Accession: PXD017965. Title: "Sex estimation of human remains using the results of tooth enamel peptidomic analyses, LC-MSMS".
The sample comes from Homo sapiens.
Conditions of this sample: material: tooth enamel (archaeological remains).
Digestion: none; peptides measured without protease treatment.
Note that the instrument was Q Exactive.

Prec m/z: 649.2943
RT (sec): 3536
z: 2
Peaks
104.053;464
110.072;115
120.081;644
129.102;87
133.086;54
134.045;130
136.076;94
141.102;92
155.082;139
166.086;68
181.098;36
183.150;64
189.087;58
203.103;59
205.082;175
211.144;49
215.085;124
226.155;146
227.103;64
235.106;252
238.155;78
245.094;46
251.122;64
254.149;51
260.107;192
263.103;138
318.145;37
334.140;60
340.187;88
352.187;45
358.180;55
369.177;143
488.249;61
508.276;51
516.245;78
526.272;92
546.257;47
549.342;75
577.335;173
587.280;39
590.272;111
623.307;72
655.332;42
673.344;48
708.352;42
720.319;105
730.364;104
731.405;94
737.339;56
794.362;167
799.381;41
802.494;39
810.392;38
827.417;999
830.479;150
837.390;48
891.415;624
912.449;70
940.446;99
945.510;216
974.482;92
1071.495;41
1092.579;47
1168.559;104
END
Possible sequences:
1. GAMFPGFGGM(ox)RPG	fairly confident, 90%
Precursor error: -0.2 ppm
Matched intensity: 50%
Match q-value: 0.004
Source protein: Ameloblastin (AMBN, Q9NP70)
Location: 276-288
Neutral mass: 1296.574 Da
Order not shown by the fragments: G1-M3, G8-G13
Fragment matches: Imm-M 104.053 | Imm-F 120.081 | y2-H2O 155.082 | b3 260.107 | y7++ 369.177 | y6-CH4SO 526.272 | y6 590.272 | y7-CH4SO 673.344 | y7-NH3 720.319 | y8-CH4SO 730.364 | y7 737.339 | y8 794.362 | y9-CH4SO 827.417 | y9 891.415 | y10-CH4SO 974.482